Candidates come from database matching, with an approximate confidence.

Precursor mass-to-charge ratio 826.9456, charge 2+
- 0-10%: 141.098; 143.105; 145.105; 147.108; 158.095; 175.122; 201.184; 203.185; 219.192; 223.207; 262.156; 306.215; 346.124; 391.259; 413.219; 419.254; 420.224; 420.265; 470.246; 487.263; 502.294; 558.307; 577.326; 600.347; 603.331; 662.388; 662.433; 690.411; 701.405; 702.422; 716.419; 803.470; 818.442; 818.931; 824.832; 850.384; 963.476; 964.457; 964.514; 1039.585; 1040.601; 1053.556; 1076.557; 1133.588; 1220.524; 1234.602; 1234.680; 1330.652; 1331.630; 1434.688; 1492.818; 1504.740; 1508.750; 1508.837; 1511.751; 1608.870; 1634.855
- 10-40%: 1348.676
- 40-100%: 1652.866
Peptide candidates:
1. (+304.21)-NTGIIC(+45.99)TIGPASR | very high, 99%
Modified residues: an iTRAQ 8-plex tag on the N-terminus and methylthio (MMTS) blocking on C6
Chemical formula: C62[13C]7H121N20[15N]O21S2
Calculated monoisotopic mass: 1651.8693 Da
Error: +4.5 ppm
Matched intensity: 22%
Backbone bonds with an ion: 9 of 12
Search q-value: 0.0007
Order taken from the database: G9-S12
Annotation: 158.095 y1-NH3; 175.122 y1; 391.259 a1; 413.219 y4-NH3; 419.254 b1; 487.263 y5; 502.294 b2-H2O; 577.326 b3; 600.347 y6; 690.411 b4; 701.405 y7; 818.442 precursor-NH3²⁺; 850.384 y8; 963.476 y9; 1053.556 b7; 1076.557 y10; 1133.588 y11

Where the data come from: The sample was sourced from Homo sapiens. Conditions of this sample: strain: Calu-3; material: cells. Protein cleavage by trypsin. The mass spectrometer used for acquisition was TripleTOF 5600.